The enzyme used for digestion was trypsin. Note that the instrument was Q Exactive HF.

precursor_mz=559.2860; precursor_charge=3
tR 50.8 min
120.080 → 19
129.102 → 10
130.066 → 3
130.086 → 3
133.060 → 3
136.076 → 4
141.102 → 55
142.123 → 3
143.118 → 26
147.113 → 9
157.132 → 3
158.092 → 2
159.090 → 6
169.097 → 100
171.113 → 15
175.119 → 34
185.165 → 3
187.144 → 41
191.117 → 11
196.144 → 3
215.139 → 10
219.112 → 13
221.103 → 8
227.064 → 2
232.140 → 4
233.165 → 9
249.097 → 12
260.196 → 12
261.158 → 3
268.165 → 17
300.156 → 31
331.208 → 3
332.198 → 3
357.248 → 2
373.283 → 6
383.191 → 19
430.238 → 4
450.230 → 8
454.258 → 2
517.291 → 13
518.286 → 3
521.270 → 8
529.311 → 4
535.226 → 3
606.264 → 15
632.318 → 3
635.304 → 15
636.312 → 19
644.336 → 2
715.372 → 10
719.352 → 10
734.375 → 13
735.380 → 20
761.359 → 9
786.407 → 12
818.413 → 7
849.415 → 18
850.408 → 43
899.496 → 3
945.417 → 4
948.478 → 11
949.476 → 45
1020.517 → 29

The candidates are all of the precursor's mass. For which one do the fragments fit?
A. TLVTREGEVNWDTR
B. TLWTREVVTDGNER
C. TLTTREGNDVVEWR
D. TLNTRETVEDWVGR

D (TLNTRETVEDWVGR).

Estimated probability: 99%
Peaks accounted for: y1 +R (175.12) | y2 +G (232.14) | y3 +V (331.21) | y4 +W (517.29) | y5 +D (632.32) | y6 +E (761.36) | b2 +TL (215.14) | b6 (715.37) | y1-NH3 (158.09) | a2 (187.14) | imm. W (159.09)
Likely interfering peptide: AFLAADVPGTR, 2+, precursor 559.30. Ions: b2 (219.11) | b3 (332.20) | y4 (430.24) | y5 (529.31) | y6 (644.34) | y8 (786.41) | y9 (899.50)